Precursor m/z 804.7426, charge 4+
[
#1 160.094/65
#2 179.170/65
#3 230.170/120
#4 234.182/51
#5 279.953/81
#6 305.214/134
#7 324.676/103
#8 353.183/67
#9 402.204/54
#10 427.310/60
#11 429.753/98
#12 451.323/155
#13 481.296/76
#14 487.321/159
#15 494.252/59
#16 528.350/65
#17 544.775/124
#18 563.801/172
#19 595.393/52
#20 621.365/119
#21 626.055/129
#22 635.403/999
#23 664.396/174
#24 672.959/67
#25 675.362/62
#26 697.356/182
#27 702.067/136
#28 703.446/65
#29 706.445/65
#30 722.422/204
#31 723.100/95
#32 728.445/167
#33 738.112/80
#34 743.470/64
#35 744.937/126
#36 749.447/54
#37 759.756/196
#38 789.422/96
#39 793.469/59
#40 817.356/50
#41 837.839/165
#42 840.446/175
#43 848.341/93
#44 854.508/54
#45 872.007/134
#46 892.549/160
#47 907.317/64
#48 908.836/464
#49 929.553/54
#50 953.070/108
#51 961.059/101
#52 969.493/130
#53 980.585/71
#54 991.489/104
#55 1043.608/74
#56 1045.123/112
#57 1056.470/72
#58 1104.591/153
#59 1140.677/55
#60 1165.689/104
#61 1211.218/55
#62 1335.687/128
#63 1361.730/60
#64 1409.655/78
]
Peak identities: y1 +K[+304.2071] 451.323; y3 +PS 635.403; y4 +A 706.445; y5 +S 793.469; y6 +V 892.549; b6 2+ 664.396; intact tag 305.214
Suggested sequence: [+304.2071]-TK[+304.2071]YPTQSGK[+304.2071]PPLLVSAPSK[+304.2071] [90%]
PTMs: a TMTpro tag on the N-terminus, a TMTpro tag on K2, a TMTpro tag on K9 and a TMTpro tag on K19
Error: -0.7 ppm
Intensity explained: 23%
Bonds covered: 6 of 18
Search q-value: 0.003
Protein match: ATP-dependent RNA helicase DDX24 (DDX24, Q9GZR7)
Residues: 807-825
Taxon: Homo sapiens
Observed mass: 3214.941 Da

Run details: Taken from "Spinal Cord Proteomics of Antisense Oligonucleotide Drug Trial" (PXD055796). Material from Homo sapiens was analysed. Sample conditions: run type: fraction series; material: spinal cord tissue; extract: high-pH reversed-phase peptide fraction; fraction: 56. Protease: trypsin. Fragment spectra were generated by HCD and measured on Orbitrap Astral.